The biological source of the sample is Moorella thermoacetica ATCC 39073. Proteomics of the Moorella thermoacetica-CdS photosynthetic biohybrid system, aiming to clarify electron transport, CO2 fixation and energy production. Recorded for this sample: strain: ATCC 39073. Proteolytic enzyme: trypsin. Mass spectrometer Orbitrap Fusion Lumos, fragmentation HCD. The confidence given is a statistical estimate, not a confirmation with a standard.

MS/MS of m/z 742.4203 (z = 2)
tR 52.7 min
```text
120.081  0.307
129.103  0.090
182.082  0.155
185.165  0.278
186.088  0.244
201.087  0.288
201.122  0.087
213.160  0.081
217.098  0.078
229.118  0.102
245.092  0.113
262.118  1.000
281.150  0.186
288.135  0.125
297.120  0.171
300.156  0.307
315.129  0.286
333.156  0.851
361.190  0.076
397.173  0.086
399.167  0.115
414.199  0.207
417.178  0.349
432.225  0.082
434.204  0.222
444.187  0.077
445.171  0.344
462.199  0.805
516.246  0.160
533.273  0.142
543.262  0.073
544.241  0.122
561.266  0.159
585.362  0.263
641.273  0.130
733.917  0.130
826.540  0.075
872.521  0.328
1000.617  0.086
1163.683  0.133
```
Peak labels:
y5 585.362
b2 186.088
b3-NH3 297.120
precursor-NH3++ 733.917
b6-NH3 641.273
y1-H2O 129.103
y7 826.540
Top hit: QGQMNVLKPLIDK
Est. probability: 90%
Chemical formula: C65H114N18O19S
Calculated monoisotopic mass: 1482.8228 Da
Bond coverage: 3 of 12
From protein: D-xylose-binding periplasmic protein (Moth_2022, Q2RGX1)
Residues: 189-201
Measured neutral mass: 1482.826 Da